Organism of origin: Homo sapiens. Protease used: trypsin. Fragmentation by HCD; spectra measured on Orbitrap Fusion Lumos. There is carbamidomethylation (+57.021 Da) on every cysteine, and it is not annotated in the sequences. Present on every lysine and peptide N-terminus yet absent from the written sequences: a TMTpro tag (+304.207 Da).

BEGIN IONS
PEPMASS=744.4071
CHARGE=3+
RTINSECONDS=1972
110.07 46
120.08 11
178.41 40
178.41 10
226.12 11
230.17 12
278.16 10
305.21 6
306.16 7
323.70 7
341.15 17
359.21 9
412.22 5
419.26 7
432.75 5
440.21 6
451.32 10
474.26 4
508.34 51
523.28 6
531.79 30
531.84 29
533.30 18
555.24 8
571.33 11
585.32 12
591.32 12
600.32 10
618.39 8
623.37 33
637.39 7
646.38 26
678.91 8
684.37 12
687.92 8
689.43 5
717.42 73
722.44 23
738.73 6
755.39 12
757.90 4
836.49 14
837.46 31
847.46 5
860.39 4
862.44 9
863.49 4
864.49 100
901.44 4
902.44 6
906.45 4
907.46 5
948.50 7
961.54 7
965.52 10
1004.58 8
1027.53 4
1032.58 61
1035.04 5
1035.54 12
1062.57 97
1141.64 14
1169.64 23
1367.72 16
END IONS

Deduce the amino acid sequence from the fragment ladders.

The neutral mass calculated from the precursor m/z 744.4071 and charge 3+ is 2230.199 Da.

y series from the C-terminal end, starting value H2O + H+ (19.018):
y1 451.32: +432.30 = K(+304.21)
y2 508.34: +57.02 = G
y3 623.37: +115.03 = D
y4 722.44: +99.07 = V
y5 837.46: +115.02 = D
y6 965.52: +128.06 = Q
y7 1062.57: +97.05 = P
y 1367.72: +305.15 = an unassigned stretch
MH+ exceeds the last y ion by 863.49, corresponding to an unassigned stretch

Reading from the N-terminal end, the b series starts at a proton (1.007):
b1 419.26: +418.25 = N with the terminal +304.21
b2 533.30: +114.04 = N
b3 646.38: +113.08 = L/I
b4 717.42: +71.04 = A
b5 864.49: +147.07 = F
b6 961.54: +97.05 = P
b7 1032.58: +71.04 = A
b8 1169.64: +137.06 = H

The spectrum matches NNLAFPAHPQDVDGK, whose calculated mass is 2230.199 Da. These steps cannot tell L from I.

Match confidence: 99%
Matched peaks:
| m/z | ion |
|---|---|
| 451.32 | y(1) |
| 508.34 | y(2) |
| 623.37 | y(3) |
| 722.44 | y(4) |
| 837.46 | y(5) |
| 965.52 | y(6) |
| 1062.57 | y(7) |
| 531.79 | y(7)++ |
| 600.32 | y(8)++ |
| 1367.72 | y(10) |
| 684.37 | y(10)++ |
| 757.90 | y(11)++ |
| 419.26 | b(1) |
| 533.30 | b(2) |
| 646.38 | b(3) |
| 717.42 | b(4) |
| 864.49 | b(5) |
| 961.54 | b(6) |
| 1032.58 | b(7) |
| 1169.64 | b(8) |
| 585.32 | b(8)++ |
| 755.39 | b(11)++ |
| 862.44 | b(13)++ |
| 948.50 | y(6)-NH3 |
| 474.26 | y(6)-H2O++ |
| 523.28 | y(7)-NH3++ |
| 591.32 | y(8)-H2O++ |
| 847.46 | b(5)-NH3 |
| 618.39 | a(3) |
| 689.43 | a(4) |
| 836.49 | a(5) |
| 1004.58 | a(7) |
| 1141.64 | a(8) |
| 738.73 | parent-NH3+++ |
| 226.12 | PQ internal |
| 306.16 | PAH internal |
| 341.15 | PQD internal |
| 440.21 | PQDV internal |
| 555.24 | PQDVD internal |
| 110.07 | imm. H |
| 120.08 | imm. F |
| 305.21 | tag ion |